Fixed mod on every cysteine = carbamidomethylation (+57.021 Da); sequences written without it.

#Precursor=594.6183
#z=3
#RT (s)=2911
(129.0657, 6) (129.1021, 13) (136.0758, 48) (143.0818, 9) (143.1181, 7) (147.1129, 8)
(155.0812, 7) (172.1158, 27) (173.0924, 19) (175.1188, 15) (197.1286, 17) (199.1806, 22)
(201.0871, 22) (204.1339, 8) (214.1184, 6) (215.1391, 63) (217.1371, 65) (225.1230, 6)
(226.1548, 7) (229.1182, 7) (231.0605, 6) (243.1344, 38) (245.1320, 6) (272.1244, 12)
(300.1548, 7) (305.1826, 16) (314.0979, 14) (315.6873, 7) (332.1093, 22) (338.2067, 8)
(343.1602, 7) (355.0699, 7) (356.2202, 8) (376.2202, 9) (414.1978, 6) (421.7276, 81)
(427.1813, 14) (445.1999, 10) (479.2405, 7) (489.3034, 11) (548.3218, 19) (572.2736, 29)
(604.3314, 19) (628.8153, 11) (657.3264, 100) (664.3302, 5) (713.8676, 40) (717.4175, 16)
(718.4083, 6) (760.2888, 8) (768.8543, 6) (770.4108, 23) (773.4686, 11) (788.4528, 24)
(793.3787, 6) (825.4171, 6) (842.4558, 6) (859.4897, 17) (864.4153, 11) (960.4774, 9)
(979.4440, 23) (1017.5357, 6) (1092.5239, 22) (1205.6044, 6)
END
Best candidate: AEAAAADCYAALDLATGK
Assignment confidence: very strong
Modified residues: only the fixed ones
Elemental formula: C75H120N20O28S
Error: +1.6 ppm
Explained intensity: 25%
Cleavages seen: 14 of 17
Protein match: Ribosome hibernation promoting factor (hpf, Q0RR58)
Organism: Frankia alni
Precursor neutral mass: 1780.833 Da
Interpreted peaks: 147.11 -> y1; 204.13 -> y2; 305.18 -> y3; 376.22 -> y4; 489.30 -> y5; 604.33 -> y6; 717.42 -> y7; 788.45 -> y8; 859.49 -> y9; 201.09 -> b2; 272.12 -> b3; 343.16 -> b4; 414.20 -> b5; 760.29 -> b8; 129.10 -> y1-18; 842.46 -> y9-17; 173.09 -> a2; 214.12 -> AAA internal; 300.15 -> ALD internal; 136.08 -> imm Y
Looks chimeric with: MIDDTLLDAEEKMEK, charge 3, m/z 594.28; its peaks: 245.13 -> b2; 664.33 -> y5; 793.38 -> y6; 864.42 -> y7; 979.44 -> y8; 1092.52 -> y9; 1205.60 -> y10

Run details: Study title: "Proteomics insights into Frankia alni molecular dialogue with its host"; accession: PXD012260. Species: Frankia alni ACN14a. Experimental condition: strain: ACN14a. The proteins had been digested by trypsin. Recorded on Q Exactive.